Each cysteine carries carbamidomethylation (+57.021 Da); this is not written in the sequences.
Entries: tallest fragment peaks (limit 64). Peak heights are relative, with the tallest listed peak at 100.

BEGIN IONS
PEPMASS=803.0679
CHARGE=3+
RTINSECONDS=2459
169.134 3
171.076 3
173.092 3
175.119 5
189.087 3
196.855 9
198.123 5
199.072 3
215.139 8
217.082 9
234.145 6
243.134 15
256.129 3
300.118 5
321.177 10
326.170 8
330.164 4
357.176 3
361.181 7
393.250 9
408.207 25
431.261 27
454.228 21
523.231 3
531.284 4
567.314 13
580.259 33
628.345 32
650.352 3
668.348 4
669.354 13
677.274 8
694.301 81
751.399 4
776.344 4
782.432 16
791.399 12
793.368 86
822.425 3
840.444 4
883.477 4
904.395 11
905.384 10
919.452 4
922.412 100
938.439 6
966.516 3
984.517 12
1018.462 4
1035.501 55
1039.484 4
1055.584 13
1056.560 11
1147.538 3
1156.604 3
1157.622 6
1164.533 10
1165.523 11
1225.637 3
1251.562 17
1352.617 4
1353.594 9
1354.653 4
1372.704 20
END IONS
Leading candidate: SKPVEQITTATSELEVNGDSSSK
ID confidence: almost certain, 99%
Close rivals: none
Precursor error: +2.4 ppm
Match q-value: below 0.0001
Organism: Sordaria macrospora
Measured neutral mass: 2406.182 Da
Ions assigned: y9 (922.41) | y8 (793.37) | y7 (694.30) | y10 (1035.50) | y6 (580.26) | y4 (408.21) | int(PVEQ) (454.23) | b13 (1372.70) | y12 (1251.56) | b7 (782.43) | int(EL) (243.13) | b6 (669.35) | b10 (1055.58) | int(PVEQI) (567.31) | b9 (984.52) | y9-H2O (904.40) | y9-NH3 (905.38) | y3 (321.18) | y11 (1164.53) | int(SE) (217.08) | y7-NH3 (677.27) | int(IT) (215.14) | int(PVE) (326.17) | y2 (234.15) | b2-H2O (198.12) | y13 (1352.62) | y20-NH3++ (1039.48) | b8 (883.48) | y8-NH3 (776.34) | int(SEL) (330.16) | y10-NH3 (1018.46) | b11 (1156.60) | int(TS-H2O) (171.08) | int(TA) (173.09) | y5 (523.23) | int(SE-H2O) (199.07) | b12-H2O (1225.64) | int(VEQ) (357.18) | b9-H2O (966.52) | int(TS) (189.09)

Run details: The origin of the sample is Sordaria macrospora. The sample: strain: R19027 (wild type); genotype: wild type; genome: PRJNA391581; material: mycelium; time: 7 days; medium: BMM liquid medium; method: trypsin digestion, pH 8. The peptides result from digestion with trypsin.